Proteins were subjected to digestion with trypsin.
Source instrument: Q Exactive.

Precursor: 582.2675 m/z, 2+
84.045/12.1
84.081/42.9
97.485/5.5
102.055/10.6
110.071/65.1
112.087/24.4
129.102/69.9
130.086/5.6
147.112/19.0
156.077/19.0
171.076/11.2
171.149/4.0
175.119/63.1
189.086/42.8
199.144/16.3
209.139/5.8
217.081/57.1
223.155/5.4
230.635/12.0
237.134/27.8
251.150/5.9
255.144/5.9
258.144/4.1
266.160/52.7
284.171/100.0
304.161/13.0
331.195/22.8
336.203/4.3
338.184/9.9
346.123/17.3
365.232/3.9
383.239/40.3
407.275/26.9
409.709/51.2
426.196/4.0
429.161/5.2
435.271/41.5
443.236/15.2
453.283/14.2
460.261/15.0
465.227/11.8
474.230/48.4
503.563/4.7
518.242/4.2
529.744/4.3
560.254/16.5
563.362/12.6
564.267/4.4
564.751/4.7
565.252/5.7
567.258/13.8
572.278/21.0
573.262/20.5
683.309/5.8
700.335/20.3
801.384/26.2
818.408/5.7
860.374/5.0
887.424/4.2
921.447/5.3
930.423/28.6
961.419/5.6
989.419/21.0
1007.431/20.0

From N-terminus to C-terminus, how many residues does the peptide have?
Peptide length = 9 residues.

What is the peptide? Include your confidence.
SEETQERER
Reliability: near certain, 98%

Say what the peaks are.
- 175.119: y1
- 304.161: y2
- 460.261: y3
- 818.408: y6
- 409.709: y6^2
- 474.230: y7^2
- 217.081: b2
- 346.123: b3
- 860.374: b7
- 989.419: b8
- 443.236: y3-NH3
- 572.278: y4-NH3
- 700.335: y5-NH3
- 801.384: y6-NH3
- 930.423: y7-NH3
- 465.227: y7-H2O^2
- 529.744: y8-H2O^2
- 429.161: b4-H2O
- 189.086: a2
- 961.419: a8
- 573.262: precursor-H2O^2
- 84.045: immonium E-H2O
- 102.055: immonium E
- 112.087: immonium R-NH3

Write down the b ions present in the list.
b2, b3, b7 and b8.